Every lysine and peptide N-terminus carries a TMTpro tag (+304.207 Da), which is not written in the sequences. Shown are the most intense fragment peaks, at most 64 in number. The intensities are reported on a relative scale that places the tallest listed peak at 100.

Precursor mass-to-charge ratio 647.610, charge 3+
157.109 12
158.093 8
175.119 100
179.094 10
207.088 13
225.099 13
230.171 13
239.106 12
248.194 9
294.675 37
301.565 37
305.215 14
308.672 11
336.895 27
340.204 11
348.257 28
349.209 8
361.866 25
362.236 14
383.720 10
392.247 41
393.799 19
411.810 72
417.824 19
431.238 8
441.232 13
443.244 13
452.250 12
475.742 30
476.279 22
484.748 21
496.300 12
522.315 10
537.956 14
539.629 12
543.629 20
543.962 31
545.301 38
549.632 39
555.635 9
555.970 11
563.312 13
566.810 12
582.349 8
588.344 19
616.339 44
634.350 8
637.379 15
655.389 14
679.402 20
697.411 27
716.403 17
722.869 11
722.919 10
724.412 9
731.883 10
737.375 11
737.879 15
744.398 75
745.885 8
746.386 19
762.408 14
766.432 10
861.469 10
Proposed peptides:
  GNS(ph)AQHS(ph)PS(ph)SLRR - 45%
  GNS(ph)AQHS(ph)PSS(ph)LRR - 45%
  GNSAQHS(ph)PS(ph)S(ph)LRR - 10%
Same sequence; the site is what is uncertain.
Neutral mass: 1939.808 Da
What each peak is, assuming the first: {"157.109": "y1-H2O", "158.093": "y1-NH3", "175.119": "y1", "305.215": "intact tag", "349.209": "y6-H3PO4++", "362.236": "b1", "441.232": "b6-H3PO4++", "476.279": "b2", "545.301": "b3-H3PO4", "616.339": "b4-H3PO4", "697.411": "y6-H3PO4", "744.398": "b5-H3PO4"}

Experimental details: The sample comes from Mus musculus. The sample: material: brain. The sample was digested using trypsin. Mass spectrometer: Q Exactive HF. Fragmentation method: HCD.